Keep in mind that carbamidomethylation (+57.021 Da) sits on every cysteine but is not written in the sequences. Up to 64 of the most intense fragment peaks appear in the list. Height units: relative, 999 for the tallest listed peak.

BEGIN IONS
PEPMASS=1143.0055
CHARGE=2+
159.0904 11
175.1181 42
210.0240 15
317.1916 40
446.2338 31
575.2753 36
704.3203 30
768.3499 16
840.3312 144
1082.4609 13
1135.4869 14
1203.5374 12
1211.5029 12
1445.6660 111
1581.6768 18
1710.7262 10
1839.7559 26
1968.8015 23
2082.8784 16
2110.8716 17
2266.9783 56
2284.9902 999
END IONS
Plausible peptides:
- MAQQMLDLEEQLEEEEAAR, carrying a sodium ion in place of a proton (+21.982 Da) at an undetermined site (confidence 40%)
- other (confidence 60%)
Peak identities:
| m/z | ion |
|---|---|
| 175.1181 | y1 |
| 317.1916 | y3 |
| 446.2338 | y4 |
| 575.2753 | y5 |
| 704.3203 | y6 |
| 840.3312 | b7 |
| 1082.4609 | b9 |
| 1203.5374 | y10 |
| 1211.5029 | b10 |
| 1445.6660 | y12 |
| 1581.6768 | b13 |
| 1710.7262 | b14 |
| 1839.7559 | b15 |
| 1968.8015 | b16 |
| 2082.8784 | y17 |
| 2110.8716 | b18 |
| 2284.9902 | p |

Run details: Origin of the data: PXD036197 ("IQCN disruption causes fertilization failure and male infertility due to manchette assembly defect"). Organism(s): Mus musculus. Sample conditions: strain: C57BL/6J; material: testis; time: 8 weeks of age; extract: calmodulin immunoprecipitation eluate. Protease: trypsin. Instrument = Q Exactive HF. Charge deconvolution was applied to those fragments whose charge was readable.